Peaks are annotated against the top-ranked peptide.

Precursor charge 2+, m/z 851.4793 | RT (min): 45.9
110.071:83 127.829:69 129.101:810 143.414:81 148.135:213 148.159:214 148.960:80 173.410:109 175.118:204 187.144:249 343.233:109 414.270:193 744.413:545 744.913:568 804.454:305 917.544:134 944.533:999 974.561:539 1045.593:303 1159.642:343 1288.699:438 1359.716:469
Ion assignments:
y1 +R	175.118
y8	804.454
y9 +L	917.544
y10 +G	974.561
y11 +A	1045.593
y12 +N	1159.642
y13 +E	1288.699
y14 +A	1359.716
y15++ +K	744.413
b3 +TLK	343.233
b4 +A	414.270
a2	187.144
y15++ iso1	744.913
Top candidate: TLKAENAGLSSTAGLLR
Confidence: 99%
Modifications: none
Calculated monoisotopic mass: 1700.9421 Da
Matched intensity: 62%
Bonds covered: 9 of 16
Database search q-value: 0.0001
Protein: Transcription factor JunB (JUNB, P17275)
Location: 302-318
Species: Homo sapiens
Neutral mass: 1700.944 Da
Residues the ladder does not order: T1-L2, S10-L16

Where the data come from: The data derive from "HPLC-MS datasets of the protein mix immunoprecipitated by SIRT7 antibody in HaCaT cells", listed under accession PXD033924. Sample source (organism): Homo sapiens. Sample details: strain: HaCaT; material: keratinocyte cell lysate; medium: DMEM with 10% fetal bovine serum. Proteins were proteolysed with trypsin. Acquisition details: instrument Orbitrap Fusion, fragmentation HCD.